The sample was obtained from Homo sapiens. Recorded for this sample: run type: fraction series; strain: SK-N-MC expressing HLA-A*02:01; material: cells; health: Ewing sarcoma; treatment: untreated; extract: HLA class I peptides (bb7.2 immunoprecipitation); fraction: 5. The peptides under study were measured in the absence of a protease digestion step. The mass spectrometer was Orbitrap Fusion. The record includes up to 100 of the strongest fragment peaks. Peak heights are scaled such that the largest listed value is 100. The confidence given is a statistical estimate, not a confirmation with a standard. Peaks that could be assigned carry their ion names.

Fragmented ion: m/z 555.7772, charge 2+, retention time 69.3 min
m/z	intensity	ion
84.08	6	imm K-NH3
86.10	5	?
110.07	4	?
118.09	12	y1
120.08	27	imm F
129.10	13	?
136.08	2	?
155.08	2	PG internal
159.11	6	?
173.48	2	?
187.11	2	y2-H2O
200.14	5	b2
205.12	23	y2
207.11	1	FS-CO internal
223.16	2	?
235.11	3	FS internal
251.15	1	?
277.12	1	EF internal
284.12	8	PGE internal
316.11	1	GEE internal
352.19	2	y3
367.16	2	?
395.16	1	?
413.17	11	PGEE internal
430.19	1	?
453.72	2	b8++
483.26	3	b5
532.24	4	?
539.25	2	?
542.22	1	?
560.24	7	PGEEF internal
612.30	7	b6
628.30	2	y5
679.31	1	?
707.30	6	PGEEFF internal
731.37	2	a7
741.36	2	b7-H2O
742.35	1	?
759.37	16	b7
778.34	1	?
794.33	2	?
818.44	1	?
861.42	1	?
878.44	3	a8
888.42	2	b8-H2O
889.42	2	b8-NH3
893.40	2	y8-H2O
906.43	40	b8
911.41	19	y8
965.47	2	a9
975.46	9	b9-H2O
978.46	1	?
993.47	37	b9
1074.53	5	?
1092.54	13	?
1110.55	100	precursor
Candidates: {"KAPGEEFFSV": "near certain"}
Mods: none; Molecular formula: C52H75N11O16; Calculated mass: 1109.5393 Da; Precursor mass error: +0.5 ppm; Share of listed intensity explained: 83%; Observed mass: 1109.540 Da; Order not shown by the fragments: K1-A2, P3-E5